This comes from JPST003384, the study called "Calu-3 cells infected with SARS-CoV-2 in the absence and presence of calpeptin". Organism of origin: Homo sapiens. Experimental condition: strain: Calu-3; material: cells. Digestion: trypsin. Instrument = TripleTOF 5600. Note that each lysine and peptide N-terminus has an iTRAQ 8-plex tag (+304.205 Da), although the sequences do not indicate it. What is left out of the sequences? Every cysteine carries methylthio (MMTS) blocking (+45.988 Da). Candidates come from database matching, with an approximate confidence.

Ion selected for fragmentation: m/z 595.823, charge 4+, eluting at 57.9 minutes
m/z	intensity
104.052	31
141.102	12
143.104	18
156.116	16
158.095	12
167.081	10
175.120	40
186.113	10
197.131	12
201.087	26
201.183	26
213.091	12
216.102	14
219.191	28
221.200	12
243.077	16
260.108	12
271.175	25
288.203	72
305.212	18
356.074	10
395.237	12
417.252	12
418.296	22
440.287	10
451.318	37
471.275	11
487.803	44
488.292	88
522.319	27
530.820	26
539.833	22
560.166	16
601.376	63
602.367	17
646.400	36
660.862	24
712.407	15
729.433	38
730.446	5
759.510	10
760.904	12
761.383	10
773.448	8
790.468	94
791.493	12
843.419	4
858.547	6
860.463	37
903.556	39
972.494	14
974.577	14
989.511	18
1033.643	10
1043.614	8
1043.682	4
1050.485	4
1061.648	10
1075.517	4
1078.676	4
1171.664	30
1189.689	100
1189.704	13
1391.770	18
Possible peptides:
- RLTDLASQMAEMQLAELR (99%)
PTMs: only the fixed ones | Intensity explained: 65% | Bonds covered: 13 of 17 | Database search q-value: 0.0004 | Taxon: Homo sapiens | Observed mass: 2379.263 Da | Residues whose order the peaks leave open: R1-D4, S7-Q8
Interpreted peaks: 1189.689 [b8]; 790.468 [b4]; 488.292 [y4]; 288.203 [y2]; 601.376 [y5]; 487.803 [b6 2+]; 175.120 [y1]; 903.556 [b5]; 729.433 [y6]; 860.463 [y7]; 104.052 [M immonium]; 1171.664 [b8-H2O]; 522.319 [b7-H2O 2+]; 201.087 [internal-AE]; 271.175 [y2-NH3]; 660.862 [b9 2+]; 989.511 [y8]; 305.212 [cleaved tag]; 1391.770 [b10]; 712.407 [y6-NH3]; 972.494 [y8-NH3]; 974.577 [b6]; 158.095 [y1-NH3]; 260.108 [internal-QM]; 417.252 [y3]; 760.904 [b11 2+]; 1043.614 [b7-H2O]; 773.448 [b4-NH3]